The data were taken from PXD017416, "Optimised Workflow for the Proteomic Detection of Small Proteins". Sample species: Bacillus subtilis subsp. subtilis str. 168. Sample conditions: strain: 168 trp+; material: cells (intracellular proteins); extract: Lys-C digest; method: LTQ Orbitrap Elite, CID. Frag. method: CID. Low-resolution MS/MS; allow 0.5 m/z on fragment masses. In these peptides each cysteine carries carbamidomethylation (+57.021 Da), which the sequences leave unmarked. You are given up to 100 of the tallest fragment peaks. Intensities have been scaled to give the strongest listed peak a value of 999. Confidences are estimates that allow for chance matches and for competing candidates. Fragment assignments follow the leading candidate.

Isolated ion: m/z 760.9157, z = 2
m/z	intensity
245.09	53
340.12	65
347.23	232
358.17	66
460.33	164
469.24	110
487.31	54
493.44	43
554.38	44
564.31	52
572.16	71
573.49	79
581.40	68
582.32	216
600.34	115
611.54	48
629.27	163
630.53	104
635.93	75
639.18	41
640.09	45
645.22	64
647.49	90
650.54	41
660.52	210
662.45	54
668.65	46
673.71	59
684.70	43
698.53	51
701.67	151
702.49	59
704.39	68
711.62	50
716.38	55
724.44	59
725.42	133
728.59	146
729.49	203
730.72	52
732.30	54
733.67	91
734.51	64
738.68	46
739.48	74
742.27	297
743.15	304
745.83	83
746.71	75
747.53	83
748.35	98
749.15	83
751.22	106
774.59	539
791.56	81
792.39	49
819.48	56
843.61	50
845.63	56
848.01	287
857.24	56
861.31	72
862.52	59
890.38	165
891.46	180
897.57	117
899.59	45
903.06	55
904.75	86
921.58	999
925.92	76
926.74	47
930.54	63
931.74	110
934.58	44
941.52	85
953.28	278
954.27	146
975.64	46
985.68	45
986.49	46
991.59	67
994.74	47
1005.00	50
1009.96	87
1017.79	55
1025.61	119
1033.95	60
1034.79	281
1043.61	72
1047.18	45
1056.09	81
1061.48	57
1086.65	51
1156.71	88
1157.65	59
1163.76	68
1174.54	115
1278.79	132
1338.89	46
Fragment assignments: 347.23 y3; 460.33 y4; 573.49 y5; 660.52 y6; 774.59 y7; 921.58 y8; 1034.79 y9; 1163.76 y10; 1278.79 y11; 358.17 b3; 487.31 b4; 600.34 b5; 747.53 b6; 1061.48 b9; 1174.54 b10; 340.12 b3-H2O; 469.24 b4-H2O; 582.32 b5-H2O; 930.54 b8-H2O; 1043.61 b9-H2O; 1156.71 b10-H2O
Proposed sequence: ELDQ[Deamidated]LFNSILSLK
Reliability: 98%
PTMs: deamidation on Q4
Monoisotopic mass: 1519.8134 Da
Intensity explained: 36%
Cleavages seen: 9 of 12
Protein: Uncharacterized protein YerC (yerC, Q7BVT7)
Neutral mass: 1519.817 Da
Residues the ladder does not order: E1-L2, S11-K13